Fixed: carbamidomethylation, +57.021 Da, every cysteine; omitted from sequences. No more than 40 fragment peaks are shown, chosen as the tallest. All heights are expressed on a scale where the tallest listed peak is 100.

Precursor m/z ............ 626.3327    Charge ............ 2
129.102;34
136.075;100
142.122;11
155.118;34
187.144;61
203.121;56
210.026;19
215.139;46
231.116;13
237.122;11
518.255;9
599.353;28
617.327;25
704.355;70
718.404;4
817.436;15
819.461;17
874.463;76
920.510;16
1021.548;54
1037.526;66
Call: LTYGLSVQQDK
Assignment confidence: secure, 99%
Modifications: none; Formula: C55H90N14O19; Precursor mass error: +0.1 ppm; Share of listed intensity explained: 66%
Assignments:
* 129.10 = y1-H2O
* 136.08 = Y immonium
* 187.14 = a2
* 215.14 = b2
* 518.26 = y4
* 617.33 = y5
* 704.36 = y6
* 817.44 = y7
* 874.46 = y8
* 1037.53 = y9

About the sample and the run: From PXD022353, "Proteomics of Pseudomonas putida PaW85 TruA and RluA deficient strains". The biological material was derived from Pseudomonas putida KT2440. Experimental condition: strain: PaW85 (KT2440 isogenic); material: whole cells; genotype: truA deletion; medium: M9 glucose + casamino acids; time: mid-log phase. The digest was prepared with trypsin. MS instrument: LTQ Orbitrap XL.